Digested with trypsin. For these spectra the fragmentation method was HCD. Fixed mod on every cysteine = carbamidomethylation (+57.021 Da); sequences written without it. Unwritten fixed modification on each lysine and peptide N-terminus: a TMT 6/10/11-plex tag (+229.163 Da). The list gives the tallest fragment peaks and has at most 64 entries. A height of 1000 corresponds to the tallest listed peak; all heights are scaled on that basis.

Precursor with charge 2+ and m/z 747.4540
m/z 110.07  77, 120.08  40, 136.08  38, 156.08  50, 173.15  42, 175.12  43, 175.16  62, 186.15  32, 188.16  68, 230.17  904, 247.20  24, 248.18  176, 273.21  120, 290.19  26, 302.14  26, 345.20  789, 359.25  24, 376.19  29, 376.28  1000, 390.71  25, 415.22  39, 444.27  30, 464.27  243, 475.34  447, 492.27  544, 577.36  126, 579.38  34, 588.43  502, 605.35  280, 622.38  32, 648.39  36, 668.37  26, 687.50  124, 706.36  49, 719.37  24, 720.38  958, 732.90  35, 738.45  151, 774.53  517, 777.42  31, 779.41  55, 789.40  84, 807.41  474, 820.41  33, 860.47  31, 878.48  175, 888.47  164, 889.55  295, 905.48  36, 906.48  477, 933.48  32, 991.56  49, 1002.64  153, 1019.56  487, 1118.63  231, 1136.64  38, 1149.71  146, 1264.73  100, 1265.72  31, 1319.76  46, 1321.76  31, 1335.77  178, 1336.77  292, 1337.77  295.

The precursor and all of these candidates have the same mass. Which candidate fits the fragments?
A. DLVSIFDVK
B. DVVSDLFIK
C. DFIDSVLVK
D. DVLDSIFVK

Answer: C (DFIDSVLVK). The counts of b and y ions that match are 6 for A, 5 for B, 16 for C and 7 for D.

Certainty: 99%
Peak annotations:
- F immonium, 120.08
- intact tag, 230.17
- internal DSV, 302.14
- b1, 345.20
- y1-NH3, 359.25
- internal FID, 376.19
- y1, 376.28
- internal IDSV, 415.22
- a2, 464.27
- y2, 475.34
- b2, 492.27
- a3, 577.36
- y3, 588.43
- b3, 605.35
- y4, 687.50
- b4, 720.38
- p-H2O++, 738.45
- y5, 774.53
- a5, 779.41
- b5-H2O, 789.40
- b5, 807.41
- a6, 878.48
- b6-H2O, 888.47
- y6, 889.55
- b6, 906.48
- a7, 991.56
- y7, 1002.64
- b7, 1019.56
- b8, 1118.63
- y8, 1149.71